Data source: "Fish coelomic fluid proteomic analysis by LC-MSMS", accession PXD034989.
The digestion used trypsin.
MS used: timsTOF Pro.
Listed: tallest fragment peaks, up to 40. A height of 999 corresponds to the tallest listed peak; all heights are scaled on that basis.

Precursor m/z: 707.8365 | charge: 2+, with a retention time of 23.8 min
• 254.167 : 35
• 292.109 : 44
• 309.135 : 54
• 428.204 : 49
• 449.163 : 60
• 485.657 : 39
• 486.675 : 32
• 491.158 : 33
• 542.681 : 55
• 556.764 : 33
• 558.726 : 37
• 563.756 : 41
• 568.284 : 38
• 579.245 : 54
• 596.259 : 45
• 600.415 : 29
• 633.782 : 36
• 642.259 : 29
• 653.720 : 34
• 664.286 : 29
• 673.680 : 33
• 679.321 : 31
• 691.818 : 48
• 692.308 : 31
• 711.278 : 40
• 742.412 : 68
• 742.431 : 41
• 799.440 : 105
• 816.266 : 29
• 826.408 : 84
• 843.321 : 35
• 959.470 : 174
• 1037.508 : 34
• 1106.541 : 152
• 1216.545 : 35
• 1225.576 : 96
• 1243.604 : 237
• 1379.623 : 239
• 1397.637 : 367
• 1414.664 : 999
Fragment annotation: b3-NH3 (292.109), b3 (309.135), y12 2+ (679.321), y7 (742.412), y8 (799.440), y9 (959.470), y10 (1106.541), y11-H2O (1225.576), y11 (1243.604), precursor (1414.664)
Proposed peptide: GNHFC[+57.0215]GGSLVNPR
Confidence: confident
Alternatives: none
Modified residues: carbamidomethylation on C5
Molecular formula: C59H91N21O18S
Theoretical neutral mass: 1413.6572 Da
Precursor error: +0.9 ppm
Intensity explained: 53%
Protein: Macrophage stimulating 1 (mst1, A0A8D0A2A7)
Position in protein: 559-571
Measured neutral mass: 1413.658 Da